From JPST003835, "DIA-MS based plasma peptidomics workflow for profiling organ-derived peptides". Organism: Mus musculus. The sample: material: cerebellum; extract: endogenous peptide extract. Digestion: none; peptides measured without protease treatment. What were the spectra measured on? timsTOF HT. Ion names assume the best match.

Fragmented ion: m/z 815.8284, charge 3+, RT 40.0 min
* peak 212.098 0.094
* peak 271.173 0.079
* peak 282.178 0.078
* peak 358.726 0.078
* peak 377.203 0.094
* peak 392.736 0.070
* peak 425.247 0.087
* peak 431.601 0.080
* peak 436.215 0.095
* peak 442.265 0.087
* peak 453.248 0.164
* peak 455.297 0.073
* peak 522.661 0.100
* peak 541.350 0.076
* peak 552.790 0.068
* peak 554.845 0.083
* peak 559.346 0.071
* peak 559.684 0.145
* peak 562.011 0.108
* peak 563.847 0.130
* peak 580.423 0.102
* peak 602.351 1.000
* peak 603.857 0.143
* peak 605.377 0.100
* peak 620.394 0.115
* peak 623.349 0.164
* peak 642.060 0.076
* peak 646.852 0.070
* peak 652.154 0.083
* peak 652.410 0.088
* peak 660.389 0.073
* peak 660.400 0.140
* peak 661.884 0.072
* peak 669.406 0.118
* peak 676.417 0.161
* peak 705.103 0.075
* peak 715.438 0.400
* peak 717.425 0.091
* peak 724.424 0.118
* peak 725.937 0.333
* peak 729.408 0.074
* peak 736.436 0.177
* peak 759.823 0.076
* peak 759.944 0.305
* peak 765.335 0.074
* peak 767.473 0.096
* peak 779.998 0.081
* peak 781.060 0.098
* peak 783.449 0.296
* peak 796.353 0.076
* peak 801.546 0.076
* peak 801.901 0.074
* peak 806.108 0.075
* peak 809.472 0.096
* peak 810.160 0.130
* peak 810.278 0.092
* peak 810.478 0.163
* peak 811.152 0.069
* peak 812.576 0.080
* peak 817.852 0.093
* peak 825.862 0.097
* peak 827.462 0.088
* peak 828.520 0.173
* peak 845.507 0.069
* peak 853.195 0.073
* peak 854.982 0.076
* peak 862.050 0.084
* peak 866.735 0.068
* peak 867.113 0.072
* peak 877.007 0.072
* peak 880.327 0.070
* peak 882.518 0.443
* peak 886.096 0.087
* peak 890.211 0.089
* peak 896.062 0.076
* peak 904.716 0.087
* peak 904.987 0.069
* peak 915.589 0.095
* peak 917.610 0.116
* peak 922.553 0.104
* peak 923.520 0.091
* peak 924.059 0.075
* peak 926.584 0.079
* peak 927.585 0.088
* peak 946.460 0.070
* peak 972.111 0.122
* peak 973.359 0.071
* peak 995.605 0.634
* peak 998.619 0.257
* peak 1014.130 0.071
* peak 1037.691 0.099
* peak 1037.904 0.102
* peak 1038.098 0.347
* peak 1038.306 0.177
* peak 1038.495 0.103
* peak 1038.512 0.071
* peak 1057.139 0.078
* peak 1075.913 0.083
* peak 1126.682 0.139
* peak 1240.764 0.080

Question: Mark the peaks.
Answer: 377.203 -> y3; 602.351 -> y5; 715.438 -> y6; 828.520 -> y7; 927.585 -> y8; 998.619 -> y9; 1126.682 -> y10; 563.847 -> y10(2+); 620.394 -> y11(2+); 725.937 -> y13(2+); 541.350 -> b5; 271.173 -> b5(2+); 669.406 -> b6; 783.449 -> b8; 882.518 -> b9; 995.605 -> b10; 603.857 -> b12(2+); 660.389 -> b13(2+); 724.424 -> b14(2+); 759.944 -> b15(2+); 809.472 -> b16(2+); 922.553 -> b18(2+); 455.297 -> y8-H2O(2+); 554.845 -> y10-H2O(2+); 717.425 -> y13-NH3(2+); 810.160 -> prec-NH3(3+); 453.248 -> internal PNIQ; 623.349 -> internal PNIQAV

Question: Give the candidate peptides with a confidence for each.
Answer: RVTIAQGGVLPNIQAVLLPKKTE 99%

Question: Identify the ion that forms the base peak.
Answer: Ion: y5. m/z: 602.351. Corresponds to the last 5 residues (PKKTE), charge 1+.

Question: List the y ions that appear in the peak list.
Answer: y3, y5, y6, y7, y8, y9, y10, y11 and y13.

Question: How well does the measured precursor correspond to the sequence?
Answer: Error +6.3 ppm vs. calculated m/z 815.8232.

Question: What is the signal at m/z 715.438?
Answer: That peak, m/z 715.438, is y6: the last 6 residues (LPKKTE), charge 1+.